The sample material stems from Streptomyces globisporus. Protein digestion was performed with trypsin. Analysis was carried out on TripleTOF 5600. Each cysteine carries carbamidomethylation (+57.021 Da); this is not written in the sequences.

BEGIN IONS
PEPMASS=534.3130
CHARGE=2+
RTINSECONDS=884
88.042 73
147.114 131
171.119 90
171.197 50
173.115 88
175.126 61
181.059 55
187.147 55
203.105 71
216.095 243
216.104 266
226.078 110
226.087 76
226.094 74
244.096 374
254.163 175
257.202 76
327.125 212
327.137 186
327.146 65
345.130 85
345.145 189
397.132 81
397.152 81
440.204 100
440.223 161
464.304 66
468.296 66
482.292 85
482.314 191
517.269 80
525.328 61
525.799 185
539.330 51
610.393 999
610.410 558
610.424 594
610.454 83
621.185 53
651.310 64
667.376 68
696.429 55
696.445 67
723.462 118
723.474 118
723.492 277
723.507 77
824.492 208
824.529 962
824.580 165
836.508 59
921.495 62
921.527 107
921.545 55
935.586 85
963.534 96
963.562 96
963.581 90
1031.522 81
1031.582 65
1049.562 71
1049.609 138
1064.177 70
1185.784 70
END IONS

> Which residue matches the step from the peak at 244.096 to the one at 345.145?
Taking the difference yields 101.049, in agreement with threonine (T), residue mass 101.048.

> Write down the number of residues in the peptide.
Residues: 9.

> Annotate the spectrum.
m/z 147.114: y1
m/z 610.410: y5
m/z 723.492: y6
m/z 244.096: b2
m/z 345.145: b3
m/z 921.527: b8
m/z 935.586: y8-H2O
m/z 468.296: y8-H2O²⁺
m/z 226.087: b2-H2O
m/z 327.137: b3-H2O
m/z 440.223: b4-H2O
m/z 216.104: a2
m/z 525.799: precursor-NH3²⁺
m/z 464.304: int(IPRP)

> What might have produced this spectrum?
  NETIPRPIK [confident]

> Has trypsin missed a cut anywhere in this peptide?
Zero missed sites.

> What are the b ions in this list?
b2, b3 and b8.